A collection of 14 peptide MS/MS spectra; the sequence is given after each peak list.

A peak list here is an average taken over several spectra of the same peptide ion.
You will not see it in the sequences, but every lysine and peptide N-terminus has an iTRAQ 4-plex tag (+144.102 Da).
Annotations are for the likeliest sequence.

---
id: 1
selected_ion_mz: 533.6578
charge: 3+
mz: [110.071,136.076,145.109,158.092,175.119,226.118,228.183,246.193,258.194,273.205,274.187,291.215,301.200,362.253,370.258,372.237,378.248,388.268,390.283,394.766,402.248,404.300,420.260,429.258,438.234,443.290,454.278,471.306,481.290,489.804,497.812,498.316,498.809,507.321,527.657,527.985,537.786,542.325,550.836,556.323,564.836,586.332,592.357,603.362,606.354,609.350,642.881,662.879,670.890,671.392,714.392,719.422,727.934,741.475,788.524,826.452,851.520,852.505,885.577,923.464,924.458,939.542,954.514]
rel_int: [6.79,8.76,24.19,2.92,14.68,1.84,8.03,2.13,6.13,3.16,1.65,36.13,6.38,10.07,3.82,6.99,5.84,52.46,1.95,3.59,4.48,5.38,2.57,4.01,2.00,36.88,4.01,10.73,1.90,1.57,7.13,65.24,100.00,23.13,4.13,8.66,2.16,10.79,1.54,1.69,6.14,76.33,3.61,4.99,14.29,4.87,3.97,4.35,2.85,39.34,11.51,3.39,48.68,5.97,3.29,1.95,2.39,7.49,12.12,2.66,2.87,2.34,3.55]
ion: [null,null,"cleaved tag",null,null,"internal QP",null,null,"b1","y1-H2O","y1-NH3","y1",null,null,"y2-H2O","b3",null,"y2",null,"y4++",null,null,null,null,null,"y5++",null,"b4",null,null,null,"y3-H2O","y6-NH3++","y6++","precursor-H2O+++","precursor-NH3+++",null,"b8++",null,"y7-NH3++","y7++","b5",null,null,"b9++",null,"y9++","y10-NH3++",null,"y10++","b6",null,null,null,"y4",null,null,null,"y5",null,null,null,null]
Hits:
1. IGGVDQPKQPK (0.99)
PTMs: only the fixed ones
Molecular formula: C63[13C]9H123N18[15N]3O19
Theoretical neutral mass: 1597.9517 Da

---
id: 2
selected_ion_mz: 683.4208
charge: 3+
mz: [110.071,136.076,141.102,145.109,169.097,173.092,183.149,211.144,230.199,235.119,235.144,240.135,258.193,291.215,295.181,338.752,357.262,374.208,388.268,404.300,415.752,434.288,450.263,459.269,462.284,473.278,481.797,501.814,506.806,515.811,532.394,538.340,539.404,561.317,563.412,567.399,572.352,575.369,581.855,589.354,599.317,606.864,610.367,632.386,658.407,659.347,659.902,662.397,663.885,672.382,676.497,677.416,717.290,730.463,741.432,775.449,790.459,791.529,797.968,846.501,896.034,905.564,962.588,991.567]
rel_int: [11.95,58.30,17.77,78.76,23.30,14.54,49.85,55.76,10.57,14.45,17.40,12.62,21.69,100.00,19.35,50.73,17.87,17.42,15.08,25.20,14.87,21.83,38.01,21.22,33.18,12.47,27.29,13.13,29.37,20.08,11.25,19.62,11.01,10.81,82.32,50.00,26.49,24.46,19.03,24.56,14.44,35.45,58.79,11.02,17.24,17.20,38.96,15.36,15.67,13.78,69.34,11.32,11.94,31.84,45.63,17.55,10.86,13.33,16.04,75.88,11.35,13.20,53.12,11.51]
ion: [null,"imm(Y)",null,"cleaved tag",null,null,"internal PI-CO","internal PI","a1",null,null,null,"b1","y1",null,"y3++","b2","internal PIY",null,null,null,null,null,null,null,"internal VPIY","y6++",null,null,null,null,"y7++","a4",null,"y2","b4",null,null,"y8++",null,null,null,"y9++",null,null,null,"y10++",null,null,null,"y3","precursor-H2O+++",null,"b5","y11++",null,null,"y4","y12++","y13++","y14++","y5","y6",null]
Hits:
1. IVPIYVGSIGNDLKK (0.99)
PTMs: only the fixed ones
Molecular formula: C87[13C]9H162N21[15N]3O24
Theoretical neutral mass: 2047.2407 Da

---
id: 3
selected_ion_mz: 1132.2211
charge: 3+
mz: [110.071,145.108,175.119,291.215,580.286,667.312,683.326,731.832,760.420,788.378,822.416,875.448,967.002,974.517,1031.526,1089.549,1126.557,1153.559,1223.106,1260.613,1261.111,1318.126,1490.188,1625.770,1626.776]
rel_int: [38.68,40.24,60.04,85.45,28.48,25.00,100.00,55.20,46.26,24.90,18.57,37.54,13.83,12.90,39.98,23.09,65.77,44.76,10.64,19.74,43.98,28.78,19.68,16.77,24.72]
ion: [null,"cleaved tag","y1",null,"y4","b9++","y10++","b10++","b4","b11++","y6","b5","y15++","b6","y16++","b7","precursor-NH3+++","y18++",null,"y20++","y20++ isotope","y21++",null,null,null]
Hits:
1. KNNDDVDEDELLIIDREEELEQNYR (0.90)
PTMs: only the fixed ones
Molecular formula: C137[13C]6H228N38[15N]2O55
Theoretical neutral mass: 3393.6416 Da

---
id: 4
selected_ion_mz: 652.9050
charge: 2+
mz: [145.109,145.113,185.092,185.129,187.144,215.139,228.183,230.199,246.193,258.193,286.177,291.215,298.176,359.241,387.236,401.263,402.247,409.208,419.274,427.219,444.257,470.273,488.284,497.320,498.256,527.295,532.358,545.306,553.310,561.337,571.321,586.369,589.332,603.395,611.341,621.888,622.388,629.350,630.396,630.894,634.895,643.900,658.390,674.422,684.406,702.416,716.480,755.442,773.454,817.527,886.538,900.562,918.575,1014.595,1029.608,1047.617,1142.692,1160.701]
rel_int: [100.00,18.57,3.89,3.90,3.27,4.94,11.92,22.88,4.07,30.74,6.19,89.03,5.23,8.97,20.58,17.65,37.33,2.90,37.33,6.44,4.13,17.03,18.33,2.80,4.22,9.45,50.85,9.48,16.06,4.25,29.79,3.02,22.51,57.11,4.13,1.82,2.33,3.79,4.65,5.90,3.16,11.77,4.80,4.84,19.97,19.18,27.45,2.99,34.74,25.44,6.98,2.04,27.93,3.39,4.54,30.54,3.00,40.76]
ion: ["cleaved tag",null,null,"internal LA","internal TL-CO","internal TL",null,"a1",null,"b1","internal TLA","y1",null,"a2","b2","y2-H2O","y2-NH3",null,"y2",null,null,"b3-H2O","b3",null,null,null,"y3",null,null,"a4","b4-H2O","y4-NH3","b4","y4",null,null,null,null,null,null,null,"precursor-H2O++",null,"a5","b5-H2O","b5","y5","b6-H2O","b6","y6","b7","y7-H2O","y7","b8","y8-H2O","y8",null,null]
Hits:
1. LETTLALQK (0.99)
PTMs: only the fixed ones
Molecular formula: C53[13C]6H105N13[15N]2O17
Theoretical neutral mass: 1303.7955 Da

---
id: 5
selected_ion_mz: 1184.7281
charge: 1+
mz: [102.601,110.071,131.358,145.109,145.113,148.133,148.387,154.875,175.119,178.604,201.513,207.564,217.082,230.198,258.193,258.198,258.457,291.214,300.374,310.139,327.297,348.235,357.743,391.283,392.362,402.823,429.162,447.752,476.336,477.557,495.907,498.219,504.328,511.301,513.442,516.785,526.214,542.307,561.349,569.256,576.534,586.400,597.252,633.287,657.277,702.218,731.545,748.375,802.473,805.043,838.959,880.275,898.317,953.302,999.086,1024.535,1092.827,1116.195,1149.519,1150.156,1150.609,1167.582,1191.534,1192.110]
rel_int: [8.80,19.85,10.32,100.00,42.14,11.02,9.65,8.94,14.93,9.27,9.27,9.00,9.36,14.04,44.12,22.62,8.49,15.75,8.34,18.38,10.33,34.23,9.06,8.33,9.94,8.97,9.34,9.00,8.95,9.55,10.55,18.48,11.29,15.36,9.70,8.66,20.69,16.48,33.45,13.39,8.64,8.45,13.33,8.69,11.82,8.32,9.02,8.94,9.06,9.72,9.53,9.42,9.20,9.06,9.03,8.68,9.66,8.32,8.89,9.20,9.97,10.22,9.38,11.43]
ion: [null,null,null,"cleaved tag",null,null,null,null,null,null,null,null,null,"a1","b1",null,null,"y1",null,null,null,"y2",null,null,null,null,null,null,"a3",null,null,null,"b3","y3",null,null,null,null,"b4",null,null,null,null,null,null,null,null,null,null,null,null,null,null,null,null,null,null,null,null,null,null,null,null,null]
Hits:
1. IVFGLYGK (0.99)
PTMs: only the fixed ones
Molecular formula: C53[13C]6H93N11[15N]2O12
Theoretical neutral mass: 1183.7209 Da

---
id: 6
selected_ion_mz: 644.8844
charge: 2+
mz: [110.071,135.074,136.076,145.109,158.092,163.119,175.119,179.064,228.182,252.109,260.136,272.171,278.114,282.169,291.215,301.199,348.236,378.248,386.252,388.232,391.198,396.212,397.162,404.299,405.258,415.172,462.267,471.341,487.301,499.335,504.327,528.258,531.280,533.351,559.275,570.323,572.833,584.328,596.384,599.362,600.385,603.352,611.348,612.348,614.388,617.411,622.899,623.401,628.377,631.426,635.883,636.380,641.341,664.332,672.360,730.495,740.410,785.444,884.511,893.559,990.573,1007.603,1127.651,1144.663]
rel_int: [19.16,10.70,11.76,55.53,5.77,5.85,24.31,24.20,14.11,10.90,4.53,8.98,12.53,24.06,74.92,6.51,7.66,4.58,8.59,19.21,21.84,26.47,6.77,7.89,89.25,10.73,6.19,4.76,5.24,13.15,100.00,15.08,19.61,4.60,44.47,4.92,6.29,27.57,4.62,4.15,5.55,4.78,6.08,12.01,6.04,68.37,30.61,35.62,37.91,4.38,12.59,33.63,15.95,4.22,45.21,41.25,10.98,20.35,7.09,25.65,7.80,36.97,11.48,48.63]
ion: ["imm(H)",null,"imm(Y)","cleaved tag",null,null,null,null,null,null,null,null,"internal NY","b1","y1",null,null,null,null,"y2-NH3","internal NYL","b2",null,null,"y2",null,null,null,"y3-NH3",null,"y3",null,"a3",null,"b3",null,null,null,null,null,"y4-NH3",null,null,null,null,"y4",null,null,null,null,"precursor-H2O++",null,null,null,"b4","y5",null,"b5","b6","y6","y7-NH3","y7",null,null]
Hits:
1. HNYLIVNK (0.99)
PTMs: only the fixed ones
Molecular formula: C54[13C]6H97N15[15N]2O14
Theoretical neutral mass: 1287.7543 Da

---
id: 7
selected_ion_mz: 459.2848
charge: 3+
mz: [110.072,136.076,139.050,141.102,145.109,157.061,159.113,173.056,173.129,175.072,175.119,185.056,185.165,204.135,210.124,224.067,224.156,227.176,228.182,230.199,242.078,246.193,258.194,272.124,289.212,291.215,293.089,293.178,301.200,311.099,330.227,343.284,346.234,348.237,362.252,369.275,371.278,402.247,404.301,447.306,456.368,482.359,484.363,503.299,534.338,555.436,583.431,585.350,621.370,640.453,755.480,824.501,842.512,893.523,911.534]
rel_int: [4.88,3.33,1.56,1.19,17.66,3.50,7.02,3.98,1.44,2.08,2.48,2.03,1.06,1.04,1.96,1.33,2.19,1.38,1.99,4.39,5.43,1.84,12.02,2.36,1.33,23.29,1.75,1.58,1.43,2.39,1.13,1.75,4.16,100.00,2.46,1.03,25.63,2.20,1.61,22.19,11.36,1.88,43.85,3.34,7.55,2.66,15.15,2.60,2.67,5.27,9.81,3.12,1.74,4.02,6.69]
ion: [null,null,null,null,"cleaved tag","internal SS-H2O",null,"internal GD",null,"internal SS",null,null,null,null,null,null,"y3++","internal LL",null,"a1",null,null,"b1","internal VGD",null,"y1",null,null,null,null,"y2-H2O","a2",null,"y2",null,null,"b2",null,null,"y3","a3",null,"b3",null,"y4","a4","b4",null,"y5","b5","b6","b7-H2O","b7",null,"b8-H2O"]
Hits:
1. LLLVGDSSVGK (0.99)
PTMs: only the fixed ones
Molecular formula: C56[13C]6H110N14[15N]2O18
Theoretical neutral mass: 1374.8326 Da

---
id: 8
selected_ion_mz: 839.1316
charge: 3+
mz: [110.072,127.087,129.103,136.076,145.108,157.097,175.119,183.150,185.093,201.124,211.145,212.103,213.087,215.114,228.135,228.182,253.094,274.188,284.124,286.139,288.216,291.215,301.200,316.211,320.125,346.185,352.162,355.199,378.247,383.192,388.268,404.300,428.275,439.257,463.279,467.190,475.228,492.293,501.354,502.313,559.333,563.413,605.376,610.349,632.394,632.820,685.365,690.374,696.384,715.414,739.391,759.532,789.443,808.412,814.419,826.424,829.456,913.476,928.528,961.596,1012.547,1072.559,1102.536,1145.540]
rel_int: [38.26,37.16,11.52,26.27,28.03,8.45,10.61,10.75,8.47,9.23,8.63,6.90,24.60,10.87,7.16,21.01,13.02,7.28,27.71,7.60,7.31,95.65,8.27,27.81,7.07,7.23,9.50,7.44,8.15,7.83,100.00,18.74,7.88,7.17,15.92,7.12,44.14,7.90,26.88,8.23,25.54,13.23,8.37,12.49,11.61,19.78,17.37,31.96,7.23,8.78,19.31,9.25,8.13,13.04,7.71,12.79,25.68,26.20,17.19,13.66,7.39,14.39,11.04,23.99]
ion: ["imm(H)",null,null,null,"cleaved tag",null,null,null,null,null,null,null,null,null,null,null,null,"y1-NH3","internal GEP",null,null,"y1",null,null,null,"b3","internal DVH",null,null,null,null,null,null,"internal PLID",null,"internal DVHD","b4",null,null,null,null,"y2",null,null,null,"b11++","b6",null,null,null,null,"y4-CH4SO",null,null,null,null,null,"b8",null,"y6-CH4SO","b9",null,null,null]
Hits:
1. GSGEPLIDVHDLISDM[Oxidation]IKK (0.99)
PTMs: oxidation on M16
Molecular formula: C102[13C]9H187N26[15N]3O34S
Theoretical neutral mass: 2514.3729 Da

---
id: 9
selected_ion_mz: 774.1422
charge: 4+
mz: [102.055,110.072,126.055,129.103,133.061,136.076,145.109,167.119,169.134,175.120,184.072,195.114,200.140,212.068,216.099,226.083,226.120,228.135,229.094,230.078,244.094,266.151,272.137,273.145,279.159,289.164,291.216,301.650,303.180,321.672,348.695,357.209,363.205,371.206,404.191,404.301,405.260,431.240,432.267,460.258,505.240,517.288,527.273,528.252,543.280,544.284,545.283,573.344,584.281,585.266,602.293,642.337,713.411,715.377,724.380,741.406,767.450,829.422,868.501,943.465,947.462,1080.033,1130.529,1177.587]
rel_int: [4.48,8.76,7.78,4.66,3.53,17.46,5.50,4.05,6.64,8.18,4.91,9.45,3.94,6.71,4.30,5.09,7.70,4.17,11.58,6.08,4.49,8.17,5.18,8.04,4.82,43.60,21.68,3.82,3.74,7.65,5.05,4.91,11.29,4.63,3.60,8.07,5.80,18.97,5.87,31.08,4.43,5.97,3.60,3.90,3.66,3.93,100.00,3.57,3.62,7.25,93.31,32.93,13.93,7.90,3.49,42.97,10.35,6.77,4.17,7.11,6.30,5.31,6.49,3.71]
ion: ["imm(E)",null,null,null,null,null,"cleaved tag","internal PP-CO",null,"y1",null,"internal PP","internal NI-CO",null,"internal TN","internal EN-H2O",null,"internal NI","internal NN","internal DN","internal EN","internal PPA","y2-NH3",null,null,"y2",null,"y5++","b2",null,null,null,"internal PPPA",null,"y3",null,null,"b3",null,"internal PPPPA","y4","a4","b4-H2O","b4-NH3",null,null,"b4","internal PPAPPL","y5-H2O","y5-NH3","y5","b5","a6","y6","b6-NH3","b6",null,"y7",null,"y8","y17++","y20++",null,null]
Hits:
1. GTQNPVPPPPAPPLTNNQGENNIPTDNR (0.99)
PTMs: only the fixed ones
Molecular formula: C129[13C]3H209N40[15N]O45
Theoretical neutral mass: 3092.5397 Da

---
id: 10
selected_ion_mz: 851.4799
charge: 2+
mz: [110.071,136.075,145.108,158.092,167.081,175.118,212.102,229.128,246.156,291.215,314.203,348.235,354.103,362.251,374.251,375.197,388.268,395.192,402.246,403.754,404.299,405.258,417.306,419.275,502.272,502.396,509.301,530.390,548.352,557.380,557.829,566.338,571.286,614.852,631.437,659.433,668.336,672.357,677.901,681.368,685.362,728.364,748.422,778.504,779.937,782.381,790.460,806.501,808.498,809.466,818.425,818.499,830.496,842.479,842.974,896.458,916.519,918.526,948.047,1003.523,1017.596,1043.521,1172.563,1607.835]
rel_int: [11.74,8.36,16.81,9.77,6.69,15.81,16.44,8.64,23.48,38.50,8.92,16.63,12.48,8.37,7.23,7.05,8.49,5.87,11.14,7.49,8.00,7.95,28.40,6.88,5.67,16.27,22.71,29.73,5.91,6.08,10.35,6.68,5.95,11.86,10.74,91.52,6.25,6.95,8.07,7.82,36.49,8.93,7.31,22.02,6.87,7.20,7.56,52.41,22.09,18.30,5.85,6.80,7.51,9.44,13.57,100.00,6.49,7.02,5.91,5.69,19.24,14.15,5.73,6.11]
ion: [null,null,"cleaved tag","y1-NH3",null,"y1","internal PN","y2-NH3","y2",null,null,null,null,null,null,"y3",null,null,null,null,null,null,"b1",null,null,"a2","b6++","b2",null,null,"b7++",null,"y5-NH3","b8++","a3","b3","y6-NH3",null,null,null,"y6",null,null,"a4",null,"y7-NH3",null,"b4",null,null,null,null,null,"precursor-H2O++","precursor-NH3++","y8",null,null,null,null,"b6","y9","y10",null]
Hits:
1. KIEFPNPNVEAR (0.99)
PTMs: only the fixed ones
Molecular formula: C71[13C]6H124N20[15N]2O21
Theoretical neutral mass: 1700.9453 Da

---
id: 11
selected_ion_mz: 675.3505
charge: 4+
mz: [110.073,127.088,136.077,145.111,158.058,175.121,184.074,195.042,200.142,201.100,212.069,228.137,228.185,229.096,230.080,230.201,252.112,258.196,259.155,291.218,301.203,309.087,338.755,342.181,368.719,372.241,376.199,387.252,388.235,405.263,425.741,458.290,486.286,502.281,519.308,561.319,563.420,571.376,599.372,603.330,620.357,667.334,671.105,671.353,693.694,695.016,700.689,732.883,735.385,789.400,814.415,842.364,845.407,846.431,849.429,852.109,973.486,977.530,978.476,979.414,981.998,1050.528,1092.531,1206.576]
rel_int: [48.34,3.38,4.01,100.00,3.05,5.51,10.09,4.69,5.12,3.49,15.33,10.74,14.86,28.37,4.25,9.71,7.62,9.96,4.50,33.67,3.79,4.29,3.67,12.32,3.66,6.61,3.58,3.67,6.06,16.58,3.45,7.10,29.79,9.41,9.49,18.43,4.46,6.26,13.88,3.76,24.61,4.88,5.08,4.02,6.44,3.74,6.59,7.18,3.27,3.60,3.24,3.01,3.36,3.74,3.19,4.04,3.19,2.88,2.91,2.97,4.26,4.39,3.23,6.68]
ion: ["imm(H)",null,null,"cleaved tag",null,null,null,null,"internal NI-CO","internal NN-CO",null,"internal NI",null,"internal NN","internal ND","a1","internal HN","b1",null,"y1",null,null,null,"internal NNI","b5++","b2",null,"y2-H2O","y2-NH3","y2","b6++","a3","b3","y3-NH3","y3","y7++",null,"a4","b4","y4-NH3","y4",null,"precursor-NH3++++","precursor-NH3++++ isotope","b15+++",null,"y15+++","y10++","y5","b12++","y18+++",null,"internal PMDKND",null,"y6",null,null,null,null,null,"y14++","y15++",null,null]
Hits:
1. INNIHNNNRPMDKNDTNNK (0.99)
PTMs: only the fixed ones
Molecular formula: C102[13C]9H184N37[15N]3O36S
Theoretical neutral mass: 2697.3731 Da

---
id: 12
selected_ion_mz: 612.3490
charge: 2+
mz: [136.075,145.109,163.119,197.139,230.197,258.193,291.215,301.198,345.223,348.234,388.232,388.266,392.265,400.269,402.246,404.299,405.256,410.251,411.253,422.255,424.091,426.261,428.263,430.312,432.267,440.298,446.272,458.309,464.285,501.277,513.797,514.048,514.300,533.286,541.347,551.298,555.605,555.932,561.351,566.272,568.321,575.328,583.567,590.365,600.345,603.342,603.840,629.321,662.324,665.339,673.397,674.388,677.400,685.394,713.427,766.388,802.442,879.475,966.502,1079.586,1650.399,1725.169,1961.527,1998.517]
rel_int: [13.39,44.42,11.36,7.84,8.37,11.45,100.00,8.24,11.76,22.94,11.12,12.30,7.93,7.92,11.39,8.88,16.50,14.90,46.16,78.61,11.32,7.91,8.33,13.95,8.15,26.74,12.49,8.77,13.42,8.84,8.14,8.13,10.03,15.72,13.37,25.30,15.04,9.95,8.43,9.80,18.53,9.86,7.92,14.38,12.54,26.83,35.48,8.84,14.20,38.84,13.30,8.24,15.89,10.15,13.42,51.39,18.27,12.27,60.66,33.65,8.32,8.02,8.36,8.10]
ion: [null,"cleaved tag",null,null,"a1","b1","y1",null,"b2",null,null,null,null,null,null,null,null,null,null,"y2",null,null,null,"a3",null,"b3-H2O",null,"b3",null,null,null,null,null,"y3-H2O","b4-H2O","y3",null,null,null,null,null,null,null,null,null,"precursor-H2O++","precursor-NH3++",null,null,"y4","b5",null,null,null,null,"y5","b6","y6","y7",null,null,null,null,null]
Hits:
1. ISITNEMK (0.99)
PTMs: only the fixed ones
Molecular formula: C47[13C]6H94N12[15N]2O16S
Theoretical neutral mass: 1222.6835 Da

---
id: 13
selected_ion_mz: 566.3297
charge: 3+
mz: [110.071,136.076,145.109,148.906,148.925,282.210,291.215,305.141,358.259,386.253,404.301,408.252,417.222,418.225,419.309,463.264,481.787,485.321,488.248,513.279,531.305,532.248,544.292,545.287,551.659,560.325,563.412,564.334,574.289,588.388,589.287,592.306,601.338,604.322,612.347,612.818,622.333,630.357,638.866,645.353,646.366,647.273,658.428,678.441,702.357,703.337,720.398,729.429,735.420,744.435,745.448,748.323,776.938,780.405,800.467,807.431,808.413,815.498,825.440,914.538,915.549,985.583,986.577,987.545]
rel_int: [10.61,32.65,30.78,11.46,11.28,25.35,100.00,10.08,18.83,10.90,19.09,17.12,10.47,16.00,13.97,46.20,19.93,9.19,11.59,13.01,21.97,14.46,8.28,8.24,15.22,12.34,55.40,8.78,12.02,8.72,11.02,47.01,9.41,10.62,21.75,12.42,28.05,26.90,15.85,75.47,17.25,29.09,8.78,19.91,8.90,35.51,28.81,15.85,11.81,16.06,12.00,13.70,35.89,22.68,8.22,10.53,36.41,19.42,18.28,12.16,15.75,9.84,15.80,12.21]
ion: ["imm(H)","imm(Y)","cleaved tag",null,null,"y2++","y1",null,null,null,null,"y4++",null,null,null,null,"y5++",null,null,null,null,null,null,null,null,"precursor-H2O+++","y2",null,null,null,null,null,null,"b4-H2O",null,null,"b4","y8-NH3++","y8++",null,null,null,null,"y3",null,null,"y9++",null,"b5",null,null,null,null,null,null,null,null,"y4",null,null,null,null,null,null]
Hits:
1. IYSNIFHDKK (0.99)
PTMs: only the fixed ones
Molecular formula: C71[13C]9H125N18[15N]3O19
Theoretical neutral mass: 1695.9674 Da

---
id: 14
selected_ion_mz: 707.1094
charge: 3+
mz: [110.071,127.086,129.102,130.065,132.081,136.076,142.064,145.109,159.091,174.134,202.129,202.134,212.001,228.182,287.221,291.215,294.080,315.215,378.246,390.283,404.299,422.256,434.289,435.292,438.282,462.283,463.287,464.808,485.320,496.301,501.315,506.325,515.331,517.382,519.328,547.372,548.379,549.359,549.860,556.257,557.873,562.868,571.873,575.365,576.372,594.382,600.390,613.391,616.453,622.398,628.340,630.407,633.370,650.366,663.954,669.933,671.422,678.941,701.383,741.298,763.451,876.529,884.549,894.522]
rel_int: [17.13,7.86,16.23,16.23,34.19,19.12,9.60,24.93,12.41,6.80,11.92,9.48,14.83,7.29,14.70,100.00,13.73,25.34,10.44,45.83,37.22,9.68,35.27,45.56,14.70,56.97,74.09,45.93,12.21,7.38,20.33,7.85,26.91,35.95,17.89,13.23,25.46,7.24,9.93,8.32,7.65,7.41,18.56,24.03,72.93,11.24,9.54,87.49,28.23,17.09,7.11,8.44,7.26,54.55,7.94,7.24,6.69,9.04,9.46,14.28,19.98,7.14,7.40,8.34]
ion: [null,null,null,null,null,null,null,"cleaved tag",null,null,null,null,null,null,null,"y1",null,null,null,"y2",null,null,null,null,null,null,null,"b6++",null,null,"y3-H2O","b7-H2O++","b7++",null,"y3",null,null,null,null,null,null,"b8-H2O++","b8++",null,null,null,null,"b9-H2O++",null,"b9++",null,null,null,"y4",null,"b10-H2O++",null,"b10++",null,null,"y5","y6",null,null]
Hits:
1. ILLKGDTITLIMEVK (0.99)
PTMs: only the fixed ones
Molecular formula: C89[13C]9H175N20[15N]3O25S
Theoretical neutral mass: 2118.3063 Da

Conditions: Taxon: Plasmodium falciparum. MS2 fragmentation method: HCD.